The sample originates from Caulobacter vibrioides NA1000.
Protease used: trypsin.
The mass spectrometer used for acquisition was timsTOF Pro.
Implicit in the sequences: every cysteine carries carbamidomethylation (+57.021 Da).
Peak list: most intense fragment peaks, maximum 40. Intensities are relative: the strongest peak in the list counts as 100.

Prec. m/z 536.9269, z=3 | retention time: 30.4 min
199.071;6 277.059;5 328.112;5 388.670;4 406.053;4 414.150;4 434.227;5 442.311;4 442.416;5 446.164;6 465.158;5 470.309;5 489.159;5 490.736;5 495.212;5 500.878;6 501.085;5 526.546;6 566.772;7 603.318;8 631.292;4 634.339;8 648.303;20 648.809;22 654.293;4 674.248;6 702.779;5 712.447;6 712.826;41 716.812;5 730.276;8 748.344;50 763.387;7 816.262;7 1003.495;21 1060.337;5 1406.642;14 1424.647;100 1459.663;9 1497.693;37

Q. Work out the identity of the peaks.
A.
* 603.318 = y4
* 1003.495 = y7
* 566.772 = y8++
* 648.303 = y9++
* 1424.647 = y10
* 712.826 = y10++
* 748.344 = y11++
* 1406.642 = y10-H2O
* 495.212 = b8-NH3++
* 648.809 = y9++ iso1

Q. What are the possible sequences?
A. LAEYEDREELWR 99%

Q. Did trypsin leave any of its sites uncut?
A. 1 (after R7).

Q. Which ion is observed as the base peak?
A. At m/z 1424.647: y10, corresponding to the last 10 residues (EYEDREELWR), charge 1+.

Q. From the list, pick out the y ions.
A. y4, y7, y8, y9, y10 and y11.